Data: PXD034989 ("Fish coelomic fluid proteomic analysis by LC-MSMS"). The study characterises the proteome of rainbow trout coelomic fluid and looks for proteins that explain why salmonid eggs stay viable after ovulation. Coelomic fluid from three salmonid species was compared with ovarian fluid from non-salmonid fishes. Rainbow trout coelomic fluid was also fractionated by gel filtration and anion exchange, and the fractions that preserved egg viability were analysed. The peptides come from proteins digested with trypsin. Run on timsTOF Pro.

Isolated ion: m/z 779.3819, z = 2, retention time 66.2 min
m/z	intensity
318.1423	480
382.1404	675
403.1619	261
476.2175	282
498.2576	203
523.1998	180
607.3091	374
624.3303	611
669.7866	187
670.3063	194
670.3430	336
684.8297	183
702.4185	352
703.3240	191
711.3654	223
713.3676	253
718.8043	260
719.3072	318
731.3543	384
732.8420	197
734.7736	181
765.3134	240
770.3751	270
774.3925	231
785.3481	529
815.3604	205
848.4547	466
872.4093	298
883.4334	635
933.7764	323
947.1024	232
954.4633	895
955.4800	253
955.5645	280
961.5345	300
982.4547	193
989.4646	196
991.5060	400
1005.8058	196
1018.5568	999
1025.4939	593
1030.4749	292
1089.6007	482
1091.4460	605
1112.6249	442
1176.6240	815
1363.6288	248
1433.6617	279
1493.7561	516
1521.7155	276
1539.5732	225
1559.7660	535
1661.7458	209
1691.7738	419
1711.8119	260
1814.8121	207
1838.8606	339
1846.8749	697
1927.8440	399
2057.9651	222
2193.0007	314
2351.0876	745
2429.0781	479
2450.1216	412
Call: M[Oxidation]AYSAGLM[Oxidation]IDNVLK
Probability correct: 90%
Modified residues: oxidation on M1 and oxidation on M8
Explained intensity: 22%
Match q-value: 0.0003
Neutral mass: 1556.749 Da
Peaks accounted for: 848.4547 y_7+, 961.5345 y_8+, 1018.5568 y_9+, 1089.6007 y_10+, 1176.6240 y_11+, 670.3430 y_12++, 382.1404 b_3+, 1112.6249 y_11-CH4SO+, 318.1423 b_3-CH4SO+, 770.3751 prec-H2O++